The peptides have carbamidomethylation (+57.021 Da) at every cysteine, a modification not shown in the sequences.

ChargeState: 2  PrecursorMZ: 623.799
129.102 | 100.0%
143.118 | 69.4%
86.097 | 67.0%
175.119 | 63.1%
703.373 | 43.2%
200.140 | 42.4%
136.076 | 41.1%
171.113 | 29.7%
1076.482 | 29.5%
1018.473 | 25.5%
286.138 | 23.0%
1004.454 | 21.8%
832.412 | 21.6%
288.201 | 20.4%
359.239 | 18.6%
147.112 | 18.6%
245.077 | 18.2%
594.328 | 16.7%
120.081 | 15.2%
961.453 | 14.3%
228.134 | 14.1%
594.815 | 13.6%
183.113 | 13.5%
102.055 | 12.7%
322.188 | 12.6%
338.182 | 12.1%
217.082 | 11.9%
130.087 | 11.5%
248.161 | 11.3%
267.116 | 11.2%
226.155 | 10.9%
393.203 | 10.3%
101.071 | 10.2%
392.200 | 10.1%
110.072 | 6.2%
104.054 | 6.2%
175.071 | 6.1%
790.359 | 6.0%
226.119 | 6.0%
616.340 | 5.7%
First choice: GLDEESEQALR
ID confidence: very strong
Theoretical neutral mass: 1245.5837 Da; Protein match: Tetratricopeptide repeat protein (MXAN_4870, Q1D2U5); Protein's organism: Myxococcus xanthus; Measured neutral mass: 1245.583 Da; Residues the ladder does not order: G1-L2, E7-Q8
Interpreted peaks:
129.102 | 100.0% (?)
143.118 | 69.4% (a2)
86.097 | 67.0% (imm. L/I)
175.119 | 63.1% (y1)
703.373 | 43.2% (y6)
200.140 | 42.4% (?)
136.076 | 41.1% (?)
171.113 | 29.7% (b2)
1076.482 | 29.5% (y9)
1018.473 | 25.5% (?)
286.138 | 23.0% (b3)
1004.454 | 21.8% (?)
832.412 | 21.6% (y7)
288.201 | 20.4% (y2)
359.239 | 18.6% (y3)
147.112 | 18.6% (?)
245.077 | 18.2% (DE internal)
594.328 | 16.7% (?)
120.081 | 15.2% (?)
961.453 | 14.3% (y8)
228.134 | 14.1% (?)
594.815 | 13.6% (?)
183.113 | 13.5% (?)
102.055 | 12.7% (imm. E)
322.188 | 12.6% (?)
338.182 | 12.1% (?)
217.082 | 11.9% (ES internal)
130.087 | 11.5% (?)
248.161 | 11.3% (?)
267.116 | 11.2% (?)
226.155 | 10.9% (?)
393.203 | 10.3% (?)
101.071 | 10.2% (imm. Q)
392.200 | 10.1% (?)
110.072 | 6.2% (?)
104.054 | 6.2% (?)
175.071 | 6.1% (?)
790.359 | 6.0% (?)
226.119 | 6.0% (?)
616.340 | 5.7% (y5)

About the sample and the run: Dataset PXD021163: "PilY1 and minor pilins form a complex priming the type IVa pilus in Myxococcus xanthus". Sample species: Myxococcus xanthus DK 1622. Conditions of this sample: strain: DK1622 derivative. Peptides were produced with trypsin as the protease. The peptides were measured on Q Exactive.